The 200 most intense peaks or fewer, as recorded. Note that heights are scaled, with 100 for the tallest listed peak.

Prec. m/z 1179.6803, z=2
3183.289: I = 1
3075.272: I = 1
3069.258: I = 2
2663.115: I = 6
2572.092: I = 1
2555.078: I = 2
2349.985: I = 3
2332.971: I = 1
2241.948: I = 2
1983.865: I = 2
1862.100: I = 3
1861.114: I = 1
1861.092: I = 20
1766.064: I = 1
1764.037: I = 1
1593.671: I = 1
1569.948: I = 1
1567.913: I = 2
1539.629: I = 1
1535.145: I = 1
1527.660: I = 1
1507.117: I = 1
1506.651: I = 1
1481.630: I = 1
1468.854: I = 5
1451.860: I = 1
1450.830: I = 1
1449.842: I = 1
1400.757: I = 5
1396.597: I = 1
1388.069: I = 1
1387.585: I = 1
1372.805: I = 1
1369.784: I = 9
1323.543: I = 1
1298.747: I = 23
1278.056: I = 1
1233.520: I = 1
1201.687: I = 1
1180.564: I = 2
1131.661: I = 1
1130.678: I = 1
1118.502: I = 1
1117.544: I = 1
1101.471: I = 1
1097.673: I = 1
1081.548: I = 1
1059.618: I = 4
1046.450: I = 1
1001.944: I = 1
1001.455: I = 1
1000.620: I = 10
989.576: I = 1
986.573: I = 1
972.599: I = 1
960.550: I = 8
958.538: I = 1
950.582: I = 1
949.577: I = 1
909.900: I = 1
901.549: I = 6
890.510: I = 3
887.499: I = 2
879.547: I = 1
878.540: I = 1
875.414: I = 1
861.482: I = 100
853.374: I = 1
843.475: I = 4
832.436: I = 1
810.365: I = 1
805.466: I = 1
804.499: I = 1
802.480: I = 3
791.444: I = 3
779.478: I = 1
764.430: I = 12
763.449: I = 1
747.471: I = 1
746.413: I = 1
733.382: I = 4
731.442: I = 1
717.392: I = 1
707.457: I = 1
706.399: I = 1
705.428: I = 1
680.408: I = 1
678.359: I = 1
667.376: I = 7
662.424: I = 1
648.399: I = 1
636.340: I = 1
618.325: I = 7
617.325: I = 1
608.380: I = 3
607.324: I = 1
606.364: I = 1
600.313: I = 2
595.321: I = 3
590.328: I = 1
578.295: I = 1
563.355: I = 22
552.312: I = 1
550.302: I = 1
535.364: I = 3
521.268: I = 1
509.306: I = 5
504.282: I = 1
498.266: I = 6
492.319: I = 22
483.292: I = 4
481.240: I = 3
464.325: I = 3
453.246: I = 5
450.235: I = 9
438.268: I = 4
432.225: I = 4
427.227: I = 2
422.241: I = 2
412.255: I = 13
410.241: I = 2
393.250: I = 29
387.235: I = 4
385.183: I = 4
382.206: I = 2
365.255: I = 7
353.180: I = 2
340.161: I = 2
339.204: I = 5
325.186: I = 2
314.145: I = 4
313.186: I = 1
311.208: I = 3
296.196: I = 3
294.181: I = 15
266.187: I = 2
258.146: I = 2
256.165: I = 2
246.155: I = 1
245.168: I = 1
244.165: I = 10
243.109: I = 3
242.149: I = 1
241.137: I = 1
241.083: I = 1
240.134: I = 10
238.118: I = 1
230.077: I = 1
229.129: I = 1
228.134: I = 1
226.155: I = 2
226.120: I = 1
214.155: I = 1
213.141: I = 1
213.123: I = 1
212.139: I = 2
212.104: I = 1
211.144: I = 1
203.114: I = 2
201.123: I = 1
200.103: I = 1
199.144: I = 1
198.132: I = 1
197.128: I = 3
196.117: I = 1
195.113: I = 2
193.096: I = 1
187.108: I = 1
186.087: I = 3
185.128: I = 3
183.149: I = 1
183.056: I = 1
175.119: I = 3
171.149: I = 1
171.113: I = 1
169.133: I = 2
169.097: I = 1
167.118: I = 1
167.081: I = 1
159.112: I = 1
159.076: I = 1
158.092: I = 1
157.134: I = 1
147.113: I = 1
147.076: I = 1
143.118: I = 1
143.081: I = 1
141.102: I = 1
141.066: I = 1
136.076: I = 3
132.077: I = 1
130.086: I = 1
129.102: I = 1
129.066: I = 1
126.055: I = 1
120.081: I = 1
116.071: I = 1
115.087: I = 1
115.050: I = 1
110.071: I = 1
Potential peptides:
1. LAAGGQPPVVVAPAAVVPPPSAPAPK: 99%
Modified residues: none; Elemental formula: C110H180N28O29; Explained intensity: 71%; Bond coverage: 19 of 25; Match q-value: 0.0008; Protein match: SFRICE_000458 (LOC118265269, A0A2H1VM97); Observed mass: 2357.346 Da; Order not shown by the fragments: L1-A2, G5-Q6, P8-V9, P20-S21, P23-A24
Annotated peaks:
147.113: y1
244.165: y2
412.255: y4
483.292: y5
667.376: y7
764.430: y8
861.482: y9
960.550: y10
1059.618: y11
1201.687: y13
1298.747: y14
1369.784: y15
1468.854: y16
1567.913: y17
1764.037: y19
1861.092: y20
185.128: b2
256.165: b3
313.186: b4
498.266: b6
595.321: b7
791.444: b9
890.510: b10
989.576: b11
129.102: y1-18
130.086: y1-17
226.155: y2-18
552.312: y6-18
746.413: y8-18
843.475: y9-18
1450.830: y16-18
986.573: y21-17^2+
167.118: b2-18
481.240: b6-17
578.295: b7-17
157.134: a2
763.449: a9
115.050: GG internal
115.087: AA-28 internal
129.066: AG internal
141.066: SA-18 internal
141.102: AP-28 internal
143.081: AA internal
143.118: VA-28 internal
158.092: GQ-28 internal
159.076: SA internal
169.097: AP internal
169.133: PV-28 internal
171.113: VA internal
171.149: VV-28 internal
186.087: GQ internal
195.113: PP internal
197.128: PV internal
199.144: VV internal
200.103: AAG internal
226.120: QP internal
240.134: APA internal
242.149: AAV internal
243.109: GGQ internal
294.181: PPV internal
296.196: PVV internal
314.145: AGGQ internal
339.204: VAPA internal
340.161: GGQP internal
353.180: PPSA internal
393.250: PPVV internal
422.241: QPPV internal
438.268: PAAVV internal
450.235: PPPSA internal
492.319: PPVVV internal
521.268: PPSAPA internal
563.355: PPVVVA internal
196.117: PP internal isotope
198.132: PV internal isotope
241.137: APA internal isotope
245.168: y2 isotope
1862.100: y20 isotope

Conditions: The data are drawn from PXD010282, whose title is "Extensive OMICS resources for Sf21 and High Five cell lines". Species in the dataset: Spodoptera frugiperda and Trichoplusia ni. Conditions of this sample: strain: Sf21; material: cells; extract: tryptic peptides, high pH reversed-phase prefractionated; method: MaxQuant Andromeda peak list, HCD FTMS. The protease here was trypsin. Multiply charged fragments may be listed at their singly charged m/z, since the data were charge-deconvoluted.